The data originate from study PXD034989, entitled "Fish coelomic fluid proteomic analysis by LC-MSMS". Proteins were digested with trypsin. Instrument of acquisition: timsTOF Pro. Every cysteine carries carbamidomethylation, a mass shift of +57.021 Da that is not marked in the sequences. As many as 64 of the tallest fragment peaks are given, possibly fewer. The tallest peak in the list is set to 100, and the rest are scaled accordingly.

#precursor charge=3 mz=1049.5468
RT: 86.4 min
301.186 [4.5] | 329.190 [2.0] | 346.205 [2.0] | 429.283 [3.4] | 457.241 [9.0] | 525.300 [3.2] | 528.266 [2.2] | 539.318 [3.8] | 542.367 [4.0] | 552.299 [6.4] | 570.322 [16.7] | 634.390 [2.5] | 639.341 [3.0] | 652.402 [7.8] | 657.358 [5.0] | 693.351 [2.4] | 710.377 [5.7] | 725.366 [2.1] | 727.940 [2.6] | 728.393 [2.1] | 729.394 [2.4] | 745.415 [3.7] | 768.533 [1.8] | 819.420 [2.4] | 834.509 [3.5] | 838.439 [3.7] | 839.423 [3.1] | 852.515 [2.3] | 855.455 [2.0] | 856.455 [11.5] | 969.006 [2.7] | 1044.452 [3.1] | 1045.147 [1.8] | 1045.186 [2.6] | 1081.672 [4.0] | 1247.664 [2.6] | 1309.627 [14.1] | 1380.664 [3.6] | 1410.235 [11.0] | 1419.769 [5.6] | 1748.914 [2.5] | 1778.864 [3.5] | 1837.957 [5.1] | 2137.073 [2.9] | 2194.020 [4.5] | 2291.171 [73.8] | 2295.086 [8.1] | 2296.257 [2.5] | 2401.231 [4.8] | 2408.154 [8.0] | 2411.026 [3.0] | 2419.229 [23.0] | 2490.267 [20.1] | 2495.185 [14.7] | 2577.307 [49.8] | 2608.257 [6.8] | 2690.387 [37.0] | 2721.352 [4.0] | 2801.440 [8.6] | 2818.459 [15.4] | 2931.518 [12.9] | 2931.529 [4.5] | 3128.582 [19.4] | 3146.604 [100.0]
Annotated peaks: y12 = 1309.627 | y13 = 1380.664 | y17 = 1778.864 | y21 = 2194.020 | y22 = 2295.086 | y23 = 2408.154 | y24 = 2495.185 | y25 = 2608.257 | y26 = 2721.352 | y28 = 2931.518 | b6 = 539.318 | b7 = 652.402 | b9 = 852.515 | b17 2+ = 855.455 | b19 = 1837.957 | b7-H2O = 634.390 | b9-H2O = 834.509 | b18-H2O = 1748.914
Top candidate: GSAPILLSITDKDGPPFGAPFSVETQGETSK, fairly confident, 90%
Mods: none
Chemical formula: C140H220N34O48
Calculated monoisotopic mass: 3145.5819 Da
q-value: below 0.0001
Protein match: Cadherin-1 (LOC109104773, A0A9R0A3S1)
Precursor neutral mass: 3145.619 Da